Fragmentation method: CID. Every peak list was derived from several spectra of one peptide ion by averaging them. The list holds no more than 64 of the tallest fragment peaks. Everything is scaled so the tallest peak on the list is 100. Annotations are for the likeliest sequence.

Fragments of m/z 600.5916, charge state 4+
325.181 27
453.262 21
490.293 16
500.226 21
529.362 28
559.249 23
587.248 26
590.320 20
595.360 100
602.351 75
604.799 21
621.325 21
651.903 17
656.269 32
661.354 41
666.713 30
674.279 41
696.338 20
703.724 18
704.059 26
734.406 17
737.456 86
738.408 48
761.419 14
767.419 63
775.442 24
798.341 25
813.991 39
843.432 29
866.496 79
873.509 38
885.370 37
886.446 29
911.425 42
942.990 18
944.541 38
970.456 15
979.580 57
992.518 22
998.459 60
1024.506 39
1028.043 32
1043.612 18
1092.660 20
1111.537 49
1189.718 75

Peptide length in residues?
It contains 22 residues.

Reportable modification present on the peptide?
None to report.

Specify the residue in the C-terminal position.
It is lysine (K).

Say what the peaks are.
529.362	y5
737.456	y7 +HA
866.496	y8 +E
979.580	y9 +L
490.293	y9^2
1092.660	y10 +L
1189.718	y11 +P
595.360	y11^2
651.903	y12^2 +L
813.991	y15^2 +PNL
666.713	y18^3 +FSH
738.408	y20^3 +SQ
767.419	b14^2
992.518	b18^2
873.509	y16-H2O^2
325.181	int PNL
453.262	int PLLE
590.320	int PLLEH
661.354	int PLLEHA

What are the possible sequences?
  VSSQFSHPNLLPLLEHAIVAVK: confident, 99%

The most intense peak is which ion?
The peak at m/z 595.360 is the ion y11^2, which here means the last 11 residues (PLLEHAIVAVK), charge 2+.

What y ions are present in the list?
y5, y7, y8, y9, y10, y11, y12, y15, y18 and y20.

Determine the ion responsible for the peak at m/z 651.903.
Peak m/z 651.903 -> y12^2: the last 12 residues (LPLLEHAIVAVK), charge 2+.